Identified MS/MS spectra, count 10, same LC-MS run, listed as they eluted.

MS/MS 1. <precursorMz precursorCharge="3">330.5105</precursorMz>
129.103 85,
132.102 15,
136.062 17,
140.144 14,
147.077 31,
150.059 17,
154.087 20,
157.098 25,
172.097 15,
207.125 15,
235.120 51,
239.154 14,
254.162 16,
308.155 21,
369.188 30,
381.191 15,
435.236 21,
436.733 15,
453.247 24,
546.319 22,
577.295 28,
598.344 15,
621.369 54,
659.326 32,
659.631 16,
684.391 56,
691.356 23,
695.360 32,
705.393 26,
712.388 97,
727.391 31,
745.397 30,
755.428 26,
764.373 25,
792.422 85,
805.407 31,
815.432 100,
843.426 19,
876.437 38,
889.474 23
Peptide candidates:
- KPSSHPHSL	probable, 90%
Peaks accounted for: 132.10 [y1], 453.25 [y4], 764.37 [y7], 157.10 [b3++], 435.24 [y4-H2O], 659.33 [y6-H2O], 843.43 [y8-H2O]

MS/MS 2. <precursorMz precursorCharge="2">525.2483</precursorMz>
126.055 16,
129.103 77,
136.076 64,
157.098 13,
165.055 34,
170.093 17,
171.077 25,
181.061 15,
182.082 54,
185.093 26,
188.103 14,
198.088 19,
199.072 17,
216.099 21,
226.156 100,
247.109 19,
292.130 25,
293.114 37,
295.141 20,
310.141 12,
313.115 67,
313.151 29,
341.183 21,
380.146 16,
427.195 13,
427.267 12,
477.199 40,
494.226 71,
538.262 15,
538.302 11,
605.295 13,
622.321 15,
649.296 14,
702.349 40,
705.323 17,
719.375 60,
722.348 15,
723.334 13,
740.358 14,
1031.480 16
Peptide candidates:
- QSDPKPSQY	secure, 99%
Peaks accounted for: 182.08 [y1], 310.14 [y2], 494.23 [y4], 622.32 [y5], 719.38 [y6], 216.10 [b2], 740.36 [b7], 292.13 [y2-H2O], 293.11 [y2-NH3], 380.15 [y3-NH3], 477.20 [y4-NH3], 605.30 [y5-NH3], 702.35 [y6-NH3], 198.09 [b2-H2O], 199.07 [b2-NH3], 313.12 [b3-H2O], 538.26 [b5-H2O], 722.35 [b7-H2O], 723.33 [b7-NH3], 188.10 [a2], 157.10 [internal PS-CO], 185.09 [internal PS], 226.16 [internal PK], 295.14 [internal PSQ-H2O], 313.15 [internal PSQ], 341.18 [internal DPK], 538.30 [internal PKPSQ], 136.08 [imm Y]

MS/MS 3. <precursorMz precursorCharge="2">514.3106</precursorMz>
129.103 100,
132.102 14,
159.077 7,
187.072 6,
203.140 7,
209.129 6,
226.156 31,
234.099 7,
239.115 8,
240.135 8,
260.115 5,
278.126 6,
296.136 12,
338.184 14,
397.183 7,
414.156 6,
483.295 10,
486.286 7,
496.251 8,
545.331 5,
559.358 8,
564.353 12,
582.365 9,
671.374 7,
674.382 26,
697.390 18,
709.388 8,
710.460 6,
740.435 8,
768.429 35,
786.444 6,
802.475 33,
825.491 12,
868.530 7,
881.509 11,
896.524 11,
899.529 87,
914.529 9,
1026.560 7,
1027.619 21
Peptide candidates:
- KPKEKVDAL	secure, 98%
Peaks accounted for: 132.10 [y1], 203.14 [y2], 545.33 [y5], 674.38 [y6], 802.48 [y7], 899.53 [y8], 226.16 [b2], 483.30 [b4], 710.46 [b6], 825.49 [b7], 896.52 [b8], 881.51 [y8-H2O], 209.13 [b2-NH3], 868.53 [a8], 1027.62 [prec], 159.08 [internal DA-CO], 187.07 [internal DA], 582.37 [internal PKEKV], 697.39 [internal PKEKVD]

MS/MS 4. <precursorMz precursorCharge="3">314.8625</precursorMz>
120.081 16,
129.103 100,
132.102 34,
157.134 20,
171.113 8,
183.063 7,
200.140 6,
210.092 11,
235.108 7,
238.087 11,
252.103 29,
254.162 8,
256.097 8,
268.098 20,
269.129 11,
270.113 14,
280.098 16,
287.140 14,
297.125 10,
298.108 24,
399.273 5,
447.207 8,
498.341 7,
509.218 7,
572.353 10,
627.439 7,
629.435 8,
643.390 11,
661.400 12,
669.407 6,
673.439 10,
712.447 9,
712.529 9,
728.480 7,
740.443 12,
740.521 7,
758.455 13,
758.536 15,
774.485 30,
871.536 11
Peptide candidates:
- APTVRSKAL	secure, 99%
Peaks accounted for: 132.10 [y1], 673.44 [y6], 774.49 [y7], 871.54 [y8], 740.44 [b7], 712.45 [a7]

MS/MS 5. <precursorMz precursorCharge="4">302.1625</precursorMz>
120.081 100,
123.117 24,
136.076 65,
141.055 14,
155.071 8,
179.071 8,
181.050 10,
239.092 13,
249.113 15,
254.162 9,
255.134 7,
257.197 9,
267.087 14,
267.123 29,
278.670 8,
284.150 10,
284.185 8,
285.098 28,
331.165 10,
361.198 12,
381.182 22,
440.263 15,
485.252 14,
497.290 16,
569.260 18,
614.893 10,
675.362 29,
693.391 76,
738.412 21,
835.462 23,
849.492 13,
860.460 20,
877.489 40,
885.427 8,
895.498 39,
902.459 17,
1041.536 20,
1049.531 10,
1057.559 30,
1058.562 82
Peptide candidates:
- RPRSSHRYF	secure, 99%
Peaks accounted for: 485.25 [y3], 1049.53 [y8], 254.16 [b2], 361.20 [b6++], 877.49 [b7], 860.46 [b7-NH3], 849.49 [a7], 120.08 [imm F], 136.08 [imm Y]

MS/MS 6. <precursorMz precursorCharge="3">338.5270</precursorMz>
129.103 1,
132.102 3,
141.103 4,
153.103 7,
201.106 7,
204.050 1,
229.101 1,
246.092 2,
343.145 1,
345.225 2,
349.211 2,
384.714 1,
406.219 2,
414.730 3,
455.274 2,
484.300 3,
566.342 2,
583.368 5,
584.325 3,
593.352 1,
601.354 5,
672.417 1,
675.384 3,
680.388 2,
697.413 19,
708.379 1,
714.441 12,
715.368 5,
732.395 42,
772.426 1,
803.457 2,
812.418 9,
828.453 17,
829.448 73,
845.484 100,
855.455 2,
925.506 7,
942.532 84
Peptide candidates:
- APMNVRRGL	secure, 99%
Peaks accounted for: 132.10 [y1], 345.23 [y3], 714.44 [y6], 845.48 [y7], 942.53 [y8], 484.30 [y4-NH3], 583.37 [y5-NH3], 697.41 [y6-NH3], 349.21 [y6-NH3++], 828.45 [y7-NH3], 414.73 [y7-NH3++], 925.51 [y8-NH3], 141.10 [a2], 201.11 [internal PM-CO], 229.10 [internal PM], 246.09 [internal MN], 343.15 [internal PMN]

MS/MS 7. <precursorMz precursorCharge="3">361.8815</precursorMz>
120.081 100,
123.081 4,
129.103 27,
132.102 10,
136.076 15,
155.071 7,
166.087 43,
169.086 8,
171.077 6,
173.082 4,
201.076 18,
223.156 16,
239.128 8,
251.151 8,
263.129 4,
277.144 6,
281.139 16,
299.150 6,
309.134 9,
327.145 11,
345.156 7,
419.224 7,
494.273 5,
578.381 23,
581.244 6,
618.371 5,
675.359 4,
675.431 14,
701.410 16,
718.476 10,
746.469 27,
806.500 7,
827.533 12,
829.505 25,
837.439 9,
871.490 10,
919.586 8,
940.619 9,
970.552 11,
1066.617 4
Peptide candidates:
- KPRVPPATAF	probable, 90%
Peaks accounted for: 166.09 [y1], 578.38 [b5], 675.43 [b6], 746.47 [b7], 829.51 [b8-H2O], 718.48 [a7], 618.37 [internal PRVPPA], 120.08 [imm F]

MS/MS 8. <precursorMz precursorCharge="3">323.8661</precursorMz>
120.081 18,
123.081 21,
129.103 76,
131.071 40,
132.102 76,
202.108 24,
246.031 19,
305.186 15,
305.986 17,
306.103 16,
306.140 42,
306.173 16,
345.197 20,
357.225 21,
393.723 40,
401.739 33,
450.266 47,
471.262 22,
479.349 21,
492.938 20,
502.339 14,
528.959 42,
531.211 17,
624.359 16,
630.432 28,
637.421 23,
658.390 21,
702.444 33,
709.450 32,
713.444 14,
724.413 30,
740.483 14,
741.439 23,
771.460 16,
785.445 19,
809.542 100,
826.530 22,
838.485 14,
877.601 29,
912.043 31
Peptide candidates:
- PNQKRLTL	probable, 90%
Peaks accounted for: 132.10 [y1], 502.34 [y4], 630.43 [y5], 624.36 [b5], 838.49 [b7], 740.48 [y6-H2O]

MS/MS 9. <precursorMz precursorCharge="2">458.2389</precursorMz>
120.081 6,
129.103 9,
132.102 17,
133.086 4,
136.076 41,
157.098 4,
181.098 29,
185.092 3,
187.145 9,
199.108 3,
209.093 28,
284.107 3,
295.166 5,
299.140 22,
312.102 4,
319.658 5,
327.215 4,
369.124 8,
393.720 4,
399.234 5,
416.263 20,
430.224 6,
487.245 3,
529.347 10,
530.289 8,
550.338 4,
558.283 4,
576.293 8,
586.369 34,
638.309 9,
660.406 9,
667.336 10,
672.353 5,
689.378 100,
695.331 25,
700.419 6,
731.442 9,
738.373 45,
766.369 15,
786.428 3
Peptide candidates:
- EPCGLRGAL	secure, 99%
Peaks accounted for: 132.10 [y1], 416.26 [y4], 529.35 [y5], 586.37 [y6], 689.38 [y7], 786.43 [y8], 393.72 [y8++], 399.23 [y4-NH3], 672.35 [y7-NH3], 209.09 [b2-H2O], 312.10 [b3-H2O], 369.12 [b4-H2O], 638.31 [b6-H2O], 319.66 [b6-H2O++], 695.33 [b7-H2O], 766.37 [b8-H2O], 199.11 [a2], 327.22 [internal GLR], 430.22 [internal CGLR]

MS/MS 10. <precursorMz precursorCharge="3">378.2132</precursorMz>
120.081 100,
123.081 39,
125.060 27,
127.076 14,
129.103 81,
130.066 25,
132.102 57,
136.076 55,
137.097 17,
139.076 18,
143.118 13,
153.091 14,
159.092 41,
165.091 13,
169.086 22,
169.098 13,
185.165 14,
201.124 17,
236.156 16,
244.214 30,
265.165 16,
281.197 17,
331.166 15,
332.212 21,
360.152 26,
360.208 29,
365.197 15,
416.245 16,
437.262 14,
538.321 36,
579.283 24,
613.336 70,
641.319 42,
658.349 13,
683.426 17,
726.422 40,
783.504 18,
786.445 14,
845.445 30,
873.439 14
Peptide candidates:
- KPAWFRQSL	probable, 90%
Peaks accounted for: 132.10 [y1], 786.45 [b6], 201.12 [y2-H2O], 658.35 [internal PAWFR], 120.08 [imm F], 159.09 [imm W]

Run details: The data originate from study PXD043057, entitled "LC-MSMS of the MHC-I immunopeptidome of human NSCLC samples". The material is from Homo sapiens. Proteogenomic study of the MHC class I immunopeptidome of primary non-small cell lung cancer tumors, using sample-specific RNA-seq databases to identify MHC I-associated peptides and classify them as mutated or unmutated tumor antigens. All runs are tumor samples from individual patients, some injected twice, with no treatment or control groups. Sample details: material: lung tumor tissue; clinical group: non-small cell lung carcinoma; extract: MHC class I immunoprecipitation (W6/32), eluted peptides. Enzyme field: none; sample not digested. The data come from orbitrap.